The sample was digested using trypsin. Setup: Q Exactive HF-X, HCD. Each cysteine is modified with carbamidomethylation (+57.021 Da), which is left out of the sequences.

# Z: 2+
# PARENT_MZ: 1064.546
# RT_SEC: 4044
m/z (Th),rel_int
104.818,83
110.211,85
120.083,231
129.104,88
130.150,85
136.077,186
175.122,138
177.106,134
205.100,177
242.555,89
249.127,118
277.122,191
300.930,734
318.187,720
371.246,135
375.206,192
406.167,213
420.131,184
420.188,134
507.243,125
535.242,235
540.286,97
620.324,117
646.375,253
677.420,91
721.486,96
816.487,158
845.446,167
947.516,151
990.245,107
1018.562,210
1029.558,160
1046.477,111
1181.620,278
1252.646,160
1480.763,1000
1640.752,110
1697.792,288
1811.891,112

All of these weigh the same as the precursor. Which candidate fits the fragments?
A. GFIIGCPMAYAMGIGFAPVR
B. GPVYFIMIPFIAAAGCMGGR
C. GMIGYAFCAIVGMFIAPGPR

Answer: A
The b and y ion matches total 13 for A, 2 for B and 1 for C.

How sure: 0.99
Annotation: 1480.763 = y14+; 318.187 = b3+; 1697.792 = y16+; 1181.620 = y11+; 646.375 = y6+; 120.083 = F immonium; 1018.562 = y10+; 375.206 = int. GIGF; 136.077 = Y immonium; 205.100 = b2+; 1252.646 = y12+; 816.487 = y8+; 947.516 = y9+; 175.122 = y1+; 371.246 = y3+; 177.106 = a2+; 1640.752 = y15+